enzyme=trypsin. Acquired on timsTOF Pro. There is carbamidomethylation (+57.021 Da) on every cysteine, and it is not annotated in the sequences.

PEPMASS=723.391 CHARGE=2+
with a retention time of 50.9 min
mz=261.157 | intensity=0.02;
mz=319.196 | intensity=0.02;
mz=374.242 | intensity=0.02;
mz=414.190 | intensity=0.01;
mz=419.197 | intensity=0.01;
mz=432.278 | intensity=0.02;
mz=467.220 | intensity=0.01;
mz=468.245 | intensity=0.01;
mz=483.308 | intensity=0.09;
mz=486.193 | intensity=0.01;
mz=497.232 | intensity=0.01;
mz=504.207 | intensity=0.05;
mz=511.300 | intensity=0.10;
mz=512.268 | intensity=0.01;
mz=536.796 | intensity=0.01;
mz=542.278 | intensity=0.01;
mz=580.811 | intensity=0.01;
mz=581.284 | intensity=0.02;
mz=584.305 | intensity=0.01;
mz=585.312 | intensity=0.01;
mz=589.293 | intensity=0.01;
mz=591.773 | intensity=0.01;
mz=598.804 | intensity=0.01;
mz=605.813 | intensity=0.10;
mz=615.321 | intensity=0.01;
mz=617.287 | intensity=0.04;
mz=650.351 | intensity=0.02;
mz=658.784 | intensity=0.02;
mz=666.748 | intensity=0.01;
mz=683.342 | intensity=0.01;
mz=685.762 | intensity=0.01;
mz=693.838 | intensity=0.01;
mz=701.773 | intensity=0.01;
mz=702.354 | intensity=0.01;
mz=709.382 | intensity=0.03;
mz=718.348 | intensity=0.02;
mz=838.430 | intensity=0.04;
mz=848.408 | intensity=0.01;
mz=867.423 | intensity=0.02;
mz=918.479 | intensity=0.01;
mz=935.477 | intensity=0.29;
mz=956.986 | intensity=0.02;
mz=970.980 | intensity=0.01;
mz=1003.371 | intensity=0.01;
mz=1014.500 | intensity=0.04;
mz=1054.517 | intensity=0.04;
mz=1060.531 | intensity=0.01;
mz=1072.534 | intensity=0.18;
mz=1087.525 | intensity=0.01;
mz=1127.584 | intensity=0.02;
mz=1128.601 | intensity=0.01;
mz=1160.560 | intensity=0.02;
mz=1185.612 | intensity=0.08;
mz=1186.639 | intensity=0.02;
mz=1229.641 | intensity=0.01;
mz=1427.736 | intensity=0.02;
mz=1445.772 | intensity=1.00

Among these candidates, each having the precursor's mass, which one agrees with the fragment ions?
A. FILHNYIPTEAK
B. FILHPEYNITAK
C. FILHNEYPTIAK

Answer B: FILHPEYNITAK. The counts of b and y ions that match are 8 for A, 13 for B and 10 for C.

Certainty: 99%
Ion assignments: 261.16 (b2) | 319.20 (y3) | 374.24 (b3) | 432.28 (y4) | 468.25 (y8(2+)) | 483.31 (a4) | 504.21 (internal-PEYN) | 511.30 (b4) | 584.31 (y10-18(2+)) | 605.81 (b10-18(2+)) | 617.29 (internal-PEYNI) | 709.38 (y6) | 838.43 (y7) | 935.48 (y8) | 1014.50 (b8) | 1054.52 (y9-18) | 1072.53 (y9) | 1127.58 (b9) | 1185.61 (y10) | 1445.77 (precursor)